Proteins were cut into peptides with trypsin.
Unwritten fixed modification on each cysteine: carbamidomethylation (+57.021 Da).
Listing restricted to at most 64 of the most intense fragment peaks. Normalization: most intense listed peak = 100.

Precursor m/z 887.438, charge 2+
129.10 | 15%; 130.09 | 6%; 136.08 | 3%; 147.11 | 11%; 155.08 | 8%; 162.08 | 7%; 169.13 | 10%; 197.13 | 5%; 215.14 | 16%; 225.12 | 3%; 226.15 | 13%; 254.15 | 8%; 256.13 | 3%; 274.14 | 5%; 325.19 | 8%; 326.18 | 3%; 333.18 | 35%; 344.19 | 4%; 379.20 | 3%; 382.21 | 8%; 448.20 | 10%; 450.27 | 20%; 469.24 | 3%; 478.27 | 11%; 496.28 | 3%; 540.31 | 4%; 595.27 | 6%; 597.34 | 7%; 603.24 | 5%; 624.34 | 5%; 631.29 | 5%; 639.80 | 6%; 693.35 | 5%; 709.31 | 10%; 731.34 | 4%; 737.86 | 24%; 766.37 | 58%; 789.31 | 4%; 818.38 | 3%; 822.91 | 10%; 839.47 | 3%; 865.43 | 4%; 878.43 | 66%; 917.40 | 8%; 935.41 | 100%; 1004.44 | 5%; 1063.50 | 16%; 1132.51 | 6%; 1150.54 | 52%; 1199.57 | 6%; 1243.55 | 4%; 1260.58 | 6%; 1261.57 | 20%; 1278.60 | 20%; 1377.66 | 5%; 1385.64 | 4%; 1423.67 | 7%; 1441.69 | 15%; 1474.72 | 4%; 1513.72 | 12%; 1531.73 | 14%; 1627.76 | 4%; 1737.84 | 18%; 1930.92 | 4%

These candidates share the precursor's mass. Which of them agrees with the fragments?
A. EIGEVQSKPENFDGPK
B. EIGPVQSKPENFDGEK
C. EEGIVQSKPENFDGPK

B fits best.

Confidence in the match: 0.99
Assignments: 147.11 (y1), 333.18 (y3), 448.20 (y4), 595.27 (y5), 709.31 (y6), 935.41 (y8), 1063.50 (y9), 1150.54 (y10), 1278.60 (y11), 639.80 (y11^2+), 1377.66 (y12), 1474.72 (y13), 737.86 (y13^2+), 1531.73 (y14), 766.37 (y14^2+), 822.91 (y15^2+), 496.28 (b5), 624.34 (b6), 839.47 (b8), 1441.69 (b13), 1627.76 (b15), 129.10 (y1-H2O), 130.09 (y1-NH3), 917.40 (y8-H2O), 1260.58 (y11-H2O), 1261.57 (y11-NH3), 631.29 (y11-NH3^2+), 1513.72 (y14-H2O), 225.12 (b2-H2O), 379.20 (b4-H2O), 478.27 (b5-H2O), 1423.67 (b13-H2O), 215.14 (a2), 878.43 (prec-H2O^2+), 155.08 (GP internal), 169.13 (PV-CO internal), 197.13 (PV internal), 226.15 (KP internal), 254.15 (GPV internal), 325.19 (PVQ internal), 326.18 (QSK-H2O internal), 344.19 (QSK internal), 382.21 (GPVQ internal), 469.24 (KPEN internal), 540.31 (PVQSK internal), 603.24 (PENFD internal)